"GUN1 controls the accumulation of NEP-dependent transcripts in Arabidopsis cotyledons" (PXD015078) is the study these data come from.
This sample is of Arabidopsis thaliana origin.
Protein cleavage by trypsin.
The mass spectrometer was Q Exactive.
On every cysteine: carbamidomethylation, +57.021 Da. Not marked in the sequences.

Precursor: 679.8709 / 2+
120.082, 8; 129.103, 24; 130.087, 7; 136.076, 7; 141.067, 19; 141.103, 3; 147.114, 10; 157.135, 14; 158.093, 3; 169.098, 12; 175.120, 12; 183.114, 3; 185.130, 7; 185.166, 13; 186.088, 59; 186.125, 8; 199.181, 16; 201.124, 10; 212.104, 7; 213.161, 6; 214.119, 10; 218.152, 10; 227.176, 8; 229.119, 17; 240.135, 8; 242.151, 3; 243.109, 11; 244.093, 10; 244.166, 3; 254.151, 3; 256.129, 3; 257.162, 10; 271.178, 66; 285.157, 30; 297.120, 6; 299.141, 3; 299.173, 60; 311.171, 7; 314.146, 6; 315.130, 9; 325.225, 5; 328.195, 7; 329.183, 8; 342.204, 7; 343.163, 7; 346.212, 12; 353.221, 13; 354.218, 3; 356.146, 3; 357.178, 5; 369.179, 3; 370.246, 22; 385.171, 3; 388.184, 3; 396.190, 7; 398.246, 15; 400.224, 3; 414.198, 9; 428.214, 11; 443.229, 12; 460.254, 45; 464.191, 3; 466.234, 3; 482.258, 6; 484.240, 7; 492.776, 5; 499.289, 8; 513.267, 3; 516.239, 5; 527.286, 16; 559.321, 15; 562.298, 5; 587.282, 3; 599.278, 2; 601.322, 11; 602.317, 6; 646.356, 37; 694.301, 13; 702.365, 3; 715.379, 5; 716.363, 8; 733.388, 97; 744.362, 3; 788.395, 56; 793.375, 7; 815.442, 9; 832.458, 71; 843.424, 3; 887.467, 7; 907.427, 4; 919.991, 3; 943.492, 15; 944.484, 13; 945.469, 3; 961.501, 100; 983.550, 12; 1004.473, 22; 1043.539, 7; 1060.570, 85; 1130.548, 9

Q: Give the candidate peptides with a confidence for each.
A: GGAIVEVSSVNQAK - 0.99

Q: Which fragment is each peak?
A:
  961.50 y(9)
  733.39 y(7)
  1060.57 y(10)
  832.46 y(8)
  271.18 a(4)
  299.17 b(4)
  186.09 b(3)
  460.25 y(4)
  646.36 y(6)
  129.10 y(1)-H2O
  370.25 a(5)
  229.12 internal VE
  527.29 b(6)
  943.49 y(9)-H2O
  559.32 y(5)
  398.25 b(5)
  157.14 internal AI-CO
  185.17 internal IV-CO
  346.21 y(3)
  443.23 y(4)-NH3
  243.11 internal NQ
  218.15 y(2)
  147.11 y(1)
  214.12 internal VN
  201.12 y(2)-NH3
  329.18 y(3)-NH3
  716.36 y(7)-NH3
  186.13 internal VN-CO
  499.29 a(6)
  185.13 internal AI
  1043.54 y(10)-NH3
  342.20 internal IVE
  130.09 y(1)-NH3
  213.16 internal IV
  314.15 internal NQA
  715.38 y(7)-H2O
  242.15 internal GAI
  388.18 internal SSVN
  158.09 a(3)

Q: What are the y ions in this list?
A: y1, y2, y3, y4, y5, y6, y7, y8, y9 and y10.